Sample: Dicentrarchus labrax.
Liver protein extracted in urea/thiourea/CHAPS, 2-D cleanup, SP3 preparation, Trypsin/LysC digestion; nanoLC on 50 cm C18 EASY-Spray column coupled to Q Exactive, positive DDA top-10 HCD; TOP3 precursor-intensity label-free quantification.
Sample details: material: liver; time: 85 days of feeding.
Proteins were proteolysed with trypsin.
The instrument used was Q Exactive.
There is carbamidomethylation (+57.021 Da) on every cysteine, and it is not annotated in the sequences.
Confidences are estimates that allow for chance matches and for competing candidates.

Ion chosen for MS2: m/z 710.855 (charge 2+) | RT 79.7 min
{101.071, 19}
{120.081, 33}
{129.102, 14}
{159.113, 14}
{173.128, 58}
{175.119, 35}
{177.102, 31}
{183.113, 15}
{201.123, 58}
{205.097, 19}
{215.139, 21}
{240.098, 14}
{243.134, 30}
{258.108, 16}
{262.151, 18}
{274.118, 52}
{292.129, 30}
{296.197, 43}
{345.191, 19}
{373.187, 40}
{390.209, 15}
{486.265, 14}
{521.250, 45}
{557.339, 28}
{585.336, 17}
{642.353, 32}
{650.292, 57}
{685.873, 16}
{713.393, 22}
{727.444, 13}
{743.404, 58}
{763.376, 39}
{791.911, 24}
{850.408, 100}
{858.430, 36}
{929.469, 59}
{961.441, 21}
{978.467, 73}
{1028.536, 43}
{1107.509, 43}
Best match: ISLEQSLEMQSR, good, 90%
Monoisotopic mass: 1419.7028 Da
Bond coverage: 10 of 11
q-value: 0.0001
Order taken from the database: I1-S2
Assigned peaks:
{101.071, 19} [imm Q]
{120.081, 33} [?]
{129.102, 14} [?]
{159.113, 14} [?]
{173.128, 58} [a2]
{175.119, 35} [y1]
{177.102, 31} [?]
{183.113, 15} [b2-H2O]
{201.123, 58} [b2]
{205.097, 19} [?]
{215.139, 21} [int. LE-CO]
{240.098, 14} [int. EQ-H2O]
{243.134, 30} [int. LE]
{258.108, 16} [int. EQ]
{262.151, 18} [y2]
{274.118, 52} [?]
{292.129, 30} [?]
{296.197, 43} [b3-H2O]
{345.191, 19} [?]
{373.187, 40} [y3-NH3]
{390.209, 15} [y3]
{486.265, 14} [?]
{521.250, 45} [y4]
{557.339, 28} [?]
{585.336, 17} [?]
{642.353, 32} [?]
{650.292, 57} [y5]
{685.873, 16} [?]
{713.393, 22} [?]
{727.444, 13} [?]
{743.404, 58} [?]
{763.376, 39} [y6]
{791.911, 24} [?]
{850.408, 100} [y7]
{858.430, 36} [?]
{929.469, 59} [?]
{961.441, 21} [y8-NH3]
{978.467, 73} [y8]
{1028.536, 43} [?]
{1107.509, 43} [y9]